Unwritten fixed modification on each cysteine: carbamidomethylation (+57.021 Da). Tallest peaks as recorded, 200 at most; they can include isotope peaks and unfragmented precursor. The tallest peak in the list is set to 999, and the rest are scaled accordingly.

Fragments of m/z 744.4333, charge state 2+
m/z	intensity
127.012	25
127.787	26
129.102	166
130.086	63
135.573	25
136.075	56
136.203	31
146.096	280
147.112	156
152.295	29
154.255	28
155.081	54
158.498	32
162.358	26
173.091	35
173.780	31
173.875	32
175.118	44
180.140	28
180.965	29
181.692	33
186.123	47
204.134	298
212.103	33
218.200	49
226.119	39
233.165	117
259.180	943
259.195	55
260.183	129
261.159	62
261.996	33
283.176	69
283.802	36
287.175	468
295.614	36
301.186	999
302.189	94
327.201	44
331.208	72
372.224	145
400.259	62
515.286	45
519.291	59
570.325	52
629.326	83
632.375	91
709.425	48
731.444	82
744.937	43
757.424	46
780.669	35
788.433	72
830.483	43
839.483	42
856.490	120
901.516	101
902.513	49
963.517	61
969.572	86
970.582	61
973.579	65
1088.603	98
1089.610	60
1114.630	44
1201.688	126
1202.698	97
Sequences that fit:
1) [Delta:H(2)C(2)]-LFLDNKVLFAPGK (90%)
Modified residues: an acetaldehyde adduct on the N-terminus
Precursor error: -1.8 ppm
Explained intensity: 74%
Cleavages seen: 11 of 12
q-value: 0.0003
Organism: Flavobacterium johnsoniae
Observed mass: 1486.852 Da
Annotated peaks: 129.102 [y1-18], 130.086 [y1-17], 147.112 [y1], 155.081 [PG internal], 186.123 [y2-18], 204.134 [y2], 226.119 [APG internal], 233.165 [FL-28 internal], 259.180 [a2], 260.183 [a2+i], 261.159 [FL internal], 283.176 [y3-18], 287.175 [b2], 301.186 [y3], 302.189 [y3+i], 372.224 [y4], 400.259 [b3], 515.286 [b4], 519.291 [y5], 629.326 [b5], 632.375 [y6], 731.444 [y7], 757.424 [b6], 856.490 [b7], 969.572 [b8], 970.582 [b8+i], 973.579 [y9], 1088.603 [y10], 1089.610 [y10+i], 1201.688 [y11], 1202.698 [y11+i]

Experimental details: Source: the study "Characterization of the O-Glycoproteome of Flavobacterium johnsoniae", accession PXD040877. This sample is of Flavobacterium johnsoniae UW101 origin. Experimental condition: strain: UW101; extract: SDS-PAGE gel bands, trypsin digest. Proteins were cut into peptides with trypsin. Data were collected on Orbitrap Fusion Lumos.